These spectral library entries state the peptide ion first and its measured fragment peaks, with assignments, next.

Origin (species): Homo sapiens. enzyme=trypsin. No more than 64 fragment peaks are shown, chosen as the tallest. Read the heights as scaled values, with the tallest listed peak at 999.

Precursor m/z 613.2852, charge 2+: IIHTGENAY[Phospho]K
364.235 112 b3
366.244 36
383.203 60 b7²⁺
385.094 62
416.158 32
427.658 91
438.061 40
461.176 32 y3
461.751 44
461.761 54
465.275 150 b4
469.185 95
470.210 31
491.196 173 y8-H2O²⁺
500.199 999 y8²⁺
519.753 451
519.768 66
529.222 58
539.226 59
554.801 44
556.738 40
556.746 160 y9²⁺
556.773 108
563.794 590
563.932 34
573.808 93
587.267 72
600.382 52
604.245 130
604.286 100 prec-H2O²⁺
604.779 371 prec-NH3²⁺
610.254 58
611.242 94
623.363 77
635.314 43
650.353 66
665.380 65
669.402 41
757.435 76
761.276 63
761.292 197 y6
761.419 59
762.394 59
765.401 59 b7
776.402 87
833.439 39
845.307 54 y7-NH3
851.533 73
852.446 40
858.418 56
862.336 573 y7
862.351 70
862.383 32
869.393 43
901.418 54
949.417 111
957.369 48
982.370 47 y8-NH3
999.391 197 y8
1000.381 111
1000.409 33
1003.685 33
1039.513 40
1080.464 79
Confidence: confident, 99%

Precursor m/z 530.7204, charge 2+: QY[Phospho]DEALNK
244.122 117
245.072 172
299.075 109
313.054 108
342.055 112
355.064 177 b2-NH3
357.219 99 y3-NH3
365.641 151
365.649 158
372.092 129
372.098 141 b2
374.240 204 y3
375.266 109
384.222 129
403.248 84
424.085 216
429.197 226 internal DEAL
445.276 515 y4
445.288 116
452.097 133
470.097 488 b3-NH3
487.125 110 b3
495.685 121
498.090 86
508.750 113
513.704 84
514.214 117
516.731 135
521.714 999 prec-H2O²⁺
522.207 719 prec-NH3²⁺
522.698 116
522.730 126
571.138 119
571.195 145
572.135 87
574.314 119 y5
574.326 111
581.137 123
582.130 101
599.136 749 b4-NH3
599.159 189
600.152 109
606.156 93
616.168 224 b4
624.169 95
642.178 104
667.202 80
669.199 377 b5-H2O
669.211 81
670.175 215 b5-NH3
671.332 99 y6-H2O
687.194 365 b5
689.344 436 y6
689.362 138
699.331 89
780.248 97
782.278 113 b6-H2O
783.280 299
783.317 77
801.273 117
802.218 89
913.341 109
915.341 86 y7-NH3
932.377 205 y7
Confidence: confident, 99%

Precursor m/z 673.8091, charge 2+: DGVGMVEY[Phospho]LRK
299.178 36
300.173 37
320.119 53
329.145 48 b4
359.189 38
373.131 41
377.200 43
383.199 41
392.200 62
412.402 39
432.285 38
451.266 52
490.749 52
509.748 56 y7²⁺
523.233 40
536.193 40
538.254 54 y8²⁺
538.261 58
540.258 53
549.285 42
561.257 36
590.222 85
591.748 52 b10-H2O²⁺
596.236 49
615.808 48
616.298 53 y10²⁺
616.306 55
624.818 999 prec-H3PO4²⁺
625.302 57
626.226 50
633.714 44
634.328 89
652.281 48
652.730 55
659.332 42 y4
665.787 48
688.289 54 b7
703.321 43
709.411 57
714.354 63
719.283 38
774.365 39
788.371 77 y5
818.381 62
833.310 41
833.319 39
833.330 49
887.433 58 y6
887.445 37
915.344 40
931.324 64 b8
948.409 59
956.425 39
959.310 36
970.403 53
974.476 35
974.496 123
1001.481 63
1075.484 40 y8
1076.501 102
1078.371 36
1097.563 77
1098.555 81
1175.443 44
Confidence: confident, 99%

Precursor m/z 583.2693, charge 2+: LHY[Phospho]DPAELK
251.147 158 b2
251.163 54
252.155 43
260.192 79 y2
371.222 50 y3-H2O
381.099 61 internal HY[Phospho]
393.214 52
424.137 87
428.725 42
453.673 60 b7²⁺
456.118 70 internal Y[Phospho]DP
457.844 44
460.277 50 y4
486.744 65
496.121 90 internal HY[Phospho]D
496.182 58
502.157 63
506.121 46
524.119 53
526.725 937 y8²⁺
526.735 132
527.157 77 internal Y[Phospho]DPA
527.719 163
538.222 46
539.311 65 y5-H2O
557.334 999 y5
557.383 66
592.195 44
609.207 403 b4
609.227 85
610.227 104
656.195 44
661.395 59
664.211 43
672.356 102 y6
677.260 47
681.235 66
689.328 58
706.270 91 b5
706.286 46
749.306 120 a6
766.259 70
775.250 56
776.394 49
777.286 79
777.299 241 b6
777.385 43
793.256 298
795.253 76
878.346 187 a7
879.361 43
906.330 47
906.345 389 b7
907.334 69
908.436 51
915.372 239
915.392 367 y7
915.413 50
917.307 44
991.430 49 a8
1019.423 72 b8
1020.427 88 b8 M+1
1052.445 50 y8
1062.459 52
Confidence: confident, 99%

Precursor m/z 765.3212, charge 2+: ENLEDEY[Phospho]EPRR
224.086 84
329.181 60 a3
355.160 53
368.238 71
400.260 61
400.293 116
428.269 55 y3
428.277 50
429.275 82
465.192 102 y6²⁺
484.188 82
488.108 88
513.111 65
536.764 65
547.114 91
581.142 65
584.736 75
603.565 77
617.490 83
642.974 50
643.768 78 y9²⁺
650.799 78
652.679 84
653.257 49
665.821 69
666.335 71
668.315 72
697.752 152
700.797 150 y10²⁺
708.142 58
708.297 81
709.693 86
715.795 83
716.331 65 prec-H3PO4²⁺
717.315 289
717.804 52
717.833 82
718.381 75
725.331 59
725.841 168
726.791 70
730.226 59
755.326 55
756.295 60
756.312 894 prec-H2O²⁺
756.333 252
756.515 78
756.813 999 prec-NH3²⁺
757.297 69
767.380 70
800.348 54 y5
801.357 78
887.313 51
896.382 56
897.391 61
929.431 57
992.397 64
1044.410 65 y7
1157.551 77
1162.094 68
1170.527 55
1172.544 55
1270.504 56
1385.470 50
Confidence: confident, 99%

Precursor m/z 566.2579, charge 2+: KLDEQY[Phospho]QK
257.157 136
358.212 86
372.090 61
375.184 65
389.119 61
410.701 65
419.722 63
437.666 77
446.224 60
466.138 64
484.142 54
484.166 82
502.135 66
503.280 57
509.287 55
517.263 63 prec-H3PO4²⁺
518.198 191 y3
518.270 86
526.273 110
526.282 60
540.224 65
548.753 59
549.232 73
557.738 130
557.748 673 prec-NH3²⁺
558.243 319
558.267 83
596.305 64 b5-H2O
599.183 72
609.128 75
614.312 191 b5
616.167 139 internal DEQY[Phospho]
629.245 257
642.311 59
646.259 98 y4
647.265 142
649.263 58
683.338 63
729.246 62
757.296 114 y5-H2O
758.294 143
775.297 78 y5
775.316 114
779.327 62
812.342 55
840.308 91 b6-NH3
857.308 55
857.350 294 b6
858.311 62
858.330 101
874.303 98
874.314 84
890.329 999 y6
891.320 62
933.432 61
968.466 57
985.399 80 b7
985.416 98
986.371 57 y7-NH3
1002.450 62
1003.418 598 y7
1004.408 139
1004.460 144
1015.376 62
Confidence: confident, 99%